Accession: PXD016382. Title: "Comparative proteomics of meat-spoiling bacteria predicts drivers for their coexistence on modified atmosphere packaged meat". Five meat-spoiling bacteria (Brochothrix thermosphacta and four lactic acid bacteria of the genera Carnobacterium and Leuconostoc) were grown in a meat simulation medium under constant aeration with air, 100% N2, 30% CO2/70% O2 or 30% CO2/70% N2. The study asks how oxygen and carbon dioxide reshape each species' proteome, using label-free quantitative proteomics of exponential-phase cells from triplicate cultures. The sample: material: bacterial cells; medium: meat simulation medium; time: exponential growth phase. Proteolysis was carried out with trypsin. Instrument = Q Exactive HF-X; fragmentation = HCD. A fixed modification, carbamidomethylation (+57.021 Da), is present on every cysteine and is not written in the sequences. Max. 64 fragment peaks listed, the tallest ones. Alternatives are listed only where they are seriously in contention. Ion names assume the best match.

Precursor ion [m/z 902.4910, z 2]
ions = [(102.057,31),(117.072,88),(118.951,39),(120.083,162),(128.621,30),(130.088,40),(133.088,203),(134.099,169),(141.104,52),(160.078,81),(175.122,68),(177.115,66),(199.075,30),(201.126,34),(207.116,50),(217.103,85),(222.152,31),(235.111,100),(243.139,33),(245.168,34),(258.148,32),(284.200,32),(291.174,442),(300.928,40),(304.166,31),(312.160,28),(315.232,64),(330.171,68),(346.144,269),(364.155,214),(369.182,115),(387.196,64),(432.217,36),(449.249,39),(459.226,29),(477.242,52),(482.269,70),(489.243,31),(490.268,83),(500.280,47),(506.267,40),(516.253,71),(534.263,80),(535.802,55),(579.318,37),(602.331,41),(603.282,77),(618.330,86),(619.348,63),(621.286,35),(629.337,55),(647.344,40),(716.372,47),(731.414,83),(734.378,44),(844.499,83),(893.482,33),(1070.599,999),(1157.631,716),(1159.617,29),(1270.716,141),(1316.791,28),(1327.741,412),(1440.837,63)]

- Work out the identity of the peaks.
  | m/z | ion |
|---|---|
| 175.122 | y1 +R |
| 304.166 | y2 +E |
| 490.268 | y4 +SV |
| 618.330 | y5 +Q |
| 731.414 | y6 +L |
| 844.499 | y7 +L |
| 1070.599 | y9 +PE |
| 535.802 | y9^2 |
| 1157.631 | y10 +S |
| 579.318 | y10^2 |
| 1270.716 | y11 +L |
| 1327.741 | y12 +G |
| 1440.837 | y13 +L |
| 235.111 | b2 +FS |
| 364.155 | b3 +E |
| 477.242 | b4 +L |
| 534.263 | b5 +G |
| 647.344 | b6 +L |
| 734.378 | b7 +S |
| 346.144 | b3-18 |
| 459.226 | b4-18 |
| 516.253 | b5-18 |
| 629.337 | b6-18 |
| 716.372 | b7-18 |
| 207.116 | a2 |
| 449.249 | a4 |
| 506.267 | a5 |
| 893.482 | parent-18^2 |
| 201.126 | int(LS) |
| 243.139 | int(EL) |
| 258.148 | int(GLS) |
| 284.200 | int(LGL) |
| 312.160 | int(SEL-18) |
| 330.171 | int(SEL) |
| 102.057 | immonium E |
| 120.083 | immonium F |

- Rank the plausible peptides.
    FSELGLSPELLQSVER (very high)

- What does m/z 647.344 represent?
  Peak at m/z 647.344, assigned b6: the first 6 residues (FSELGL), charge 1+.

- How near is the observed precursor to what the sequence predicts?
  m/z (calc) = 902.4780; error = +14.4 ppm.

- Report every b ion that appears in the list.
  b2, b3, b4, b5, b6 and b7.